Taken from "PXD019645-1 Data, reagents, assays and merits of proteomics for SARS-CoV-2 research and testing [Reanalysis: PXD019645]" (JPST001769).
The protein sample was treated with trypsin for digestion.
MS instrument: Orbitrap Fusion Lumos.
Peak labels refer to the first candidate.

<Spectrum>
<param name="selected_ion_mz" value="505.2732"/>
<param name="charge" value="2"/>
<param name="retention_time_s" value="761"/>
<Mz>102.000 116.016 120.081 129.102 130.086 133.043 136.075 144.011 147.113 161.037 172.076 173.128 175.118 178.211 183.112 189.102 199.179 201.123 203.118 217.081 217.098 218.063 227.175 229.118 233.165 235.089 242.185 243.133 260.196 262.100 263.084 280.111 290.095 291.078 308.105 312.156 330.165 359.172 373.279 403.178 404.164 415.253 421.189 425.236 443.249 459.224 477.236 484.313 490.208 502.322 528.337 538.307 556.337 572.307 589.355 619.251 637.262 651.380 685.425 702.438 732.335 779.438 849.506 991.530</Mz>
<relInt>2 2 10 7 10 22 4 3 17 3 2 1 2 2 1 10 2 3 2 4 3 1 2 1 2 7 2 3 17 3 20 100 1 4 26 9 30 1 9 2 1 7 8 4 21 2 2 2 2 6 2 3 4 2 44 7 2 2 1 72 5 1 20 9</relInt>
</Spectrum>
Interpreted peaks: y1 +K = 147.113, y2 +I = 260.196, y3 +L = 373.279, y4 +E = 502.322, y5 +S = 589.355, y6 +L = 702.438, y7 +F = 849.506, b2 +C(+57.02)F = 308.105, b3 +L = 421.189, b5 +SE = 637.262, y1-H2O = 129.102, y1-NH3 = 130.086, y2-H2O = 242.185, y4-H2O = 484.313, b2-H2O = 290.095, b3-H2O = 403.178, b4-H2O = 490.208, b5-H2O = 619.251, b6-H2O = 732.335, a1 = 133.043, a2 = 280.111, int LS-CO = 173.128, int LS-H2O = 183.112, int LI-CO = 199.179, int LS = 201.123, int SE = 217.081, int LI = 227.175, int EL = 243.133, int LSE-H2O = 312.156, int LSE = 330.165, int LSEL = 443.249, int FLSE = 477.236, immonium F = 120.081
Putative peptide: C(+57.02)FLSELIK
Confidence in the match: 0.99
PTMs: carbamidomethylation on C1
Error: +0.4 ppm
Backbone bonds with an ion: 7 of 7
Order not shown by the fragments: none